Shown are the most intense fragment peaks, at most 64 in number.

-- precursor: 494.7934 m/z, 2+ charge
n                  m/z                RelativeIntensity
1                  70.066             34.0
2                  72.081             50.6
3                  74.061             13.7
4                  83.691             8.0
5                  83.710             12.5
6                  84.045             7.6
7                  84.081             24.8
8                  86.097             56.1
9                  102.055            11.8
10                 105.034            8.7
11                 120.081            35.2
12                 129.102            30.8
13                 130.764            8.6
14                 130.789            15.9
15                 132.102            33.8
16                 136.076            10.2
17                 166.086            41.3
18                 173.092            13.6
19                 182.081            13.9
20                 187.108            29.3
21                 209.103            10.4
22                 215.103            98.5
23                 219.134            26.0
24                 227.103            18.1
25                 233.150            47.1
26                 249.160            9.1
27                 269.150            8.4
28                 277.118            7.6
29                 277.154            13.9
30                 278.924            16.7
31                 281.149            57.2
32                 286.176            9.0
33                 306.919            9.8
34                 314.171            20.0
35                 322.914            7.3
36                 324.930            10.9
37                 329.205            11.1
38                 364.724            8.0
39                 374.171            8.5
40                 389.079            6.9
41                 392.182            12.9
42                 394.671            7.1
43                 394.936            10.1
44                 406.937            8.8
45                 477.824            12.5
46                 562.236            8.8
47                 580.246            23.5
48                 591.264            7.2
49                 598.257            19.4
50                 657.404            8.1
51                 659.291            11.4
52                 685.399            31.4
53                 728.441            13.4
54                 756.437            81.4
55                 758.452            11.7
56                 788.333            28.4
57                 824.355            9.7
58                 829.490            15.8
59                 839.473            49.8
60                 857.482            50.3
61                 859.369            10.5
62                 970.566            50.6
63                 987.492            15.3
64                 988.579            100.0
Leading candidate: KTREAVATL 0.60; or TGLRSLGATL 0.10; or anything else 0.30
Fragment annotation for the first candidate: 72.081 = imm V, 74.061 = imm T, 84.045 = imm E-H2O, 84.081 = imm K-NH3, 86.097 = imm L/I, 102.055 = imm E, 132.102 = y1, 233.150 = y2, 286.176 = y3-H2O, 657.404 = a6, 685.399 = b6, 728.441 = a7, 756.437 = b7, 829.490 = a8, 839.473 = b8-H2O, 857.482 = b8, 988.579 = p

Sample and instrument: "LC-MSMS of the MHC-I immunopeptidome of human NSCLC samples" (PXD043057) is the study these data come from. The origin of the sample is Homo sapiens. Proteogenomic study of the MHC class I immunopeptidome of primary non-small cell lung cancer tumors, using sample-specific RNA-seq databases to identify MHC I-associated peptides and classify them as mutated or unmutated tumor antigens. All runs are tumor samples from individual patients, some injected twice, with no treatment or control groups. Experimental condition: material: lung tumor tissue; clinical group: non-small cell lung carcinoma; extract: MHC class I immunoprecipitation (W6/32), eluted peptides. Sample preparation did not include digestion with a protease. Spectrometer: orbitrap.